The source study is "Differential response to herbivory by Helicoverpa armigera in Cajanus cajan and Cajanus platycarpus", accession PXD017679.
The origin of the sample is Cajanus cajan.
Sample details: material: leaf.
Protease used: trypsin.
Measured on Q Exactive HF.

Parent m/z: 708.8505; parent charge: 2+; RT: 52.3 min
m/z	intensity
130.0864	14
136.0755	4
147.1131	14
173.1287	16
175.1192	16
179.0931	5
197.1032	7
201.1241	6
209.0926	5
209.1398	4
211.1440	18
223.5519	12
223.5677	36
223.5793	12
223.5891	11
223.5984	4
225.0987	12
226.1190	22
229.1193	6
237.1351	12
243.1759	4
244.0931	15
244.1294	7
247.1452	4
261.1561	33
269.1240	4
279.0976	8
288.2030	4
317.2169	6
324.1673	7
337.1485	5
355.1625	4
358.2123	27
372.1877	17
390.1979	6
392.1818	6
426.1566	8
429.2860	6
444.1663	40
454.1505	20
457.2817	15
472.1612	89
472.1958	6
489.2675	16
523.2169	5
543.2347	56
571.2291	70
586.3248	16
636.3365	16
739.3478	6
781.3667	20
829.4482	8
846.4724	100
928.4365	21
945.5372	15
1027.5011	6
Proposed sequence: SC[Carbamidomethyl]SHVPLFVENK
Conf.: 99%
Other possibilities: none
Modifications: carbamidomethylation on C2; Calculated monoisotopic mass: 1415.6867 Da; From protein: Rhodanese domain-containing protein (KK1_009809, A0A151TU33); Taxon: Cajanus cajan; Observed mass: 1415.686 Da; Order not shown by the fragments: S1-H4, P6-L7
Peak identities: {"y7": 846.4724, "b4": 472.1612, "b5": 571.2291, "a5": 543.2347, "a4": 444.1663, "y2": 261.1561, "internal PLF": 358.2123, "b8": 928.4365, "b4-H2O": 454.1505, "b7": 781.3667, "internal PL": 211.1440, "y3-H2O": 372.1877, "internal PLFVE": 586.3248, "y5": 636.3365, "y4": 489.2675, "y8": 945.5372, "internal EN": 244.0931, "internal VPLF": 457.2817, "y1-NH3": 130.0864, "y1": 147.1131, "internal HV": 237.1351, "internal SH": 225.0987, "y7-NH3": 829.4482, "y2-NH3": 244.1294, "internal SHV": 324.1673, "internal SH-CO": 197.1032, "b9": 1027.5011, "y3": 390.1979, "internal VE": 229.1193, "internal VE-CO": 201.1241, "internal HV-CO": 209.1398, "internal FV": 247.1452}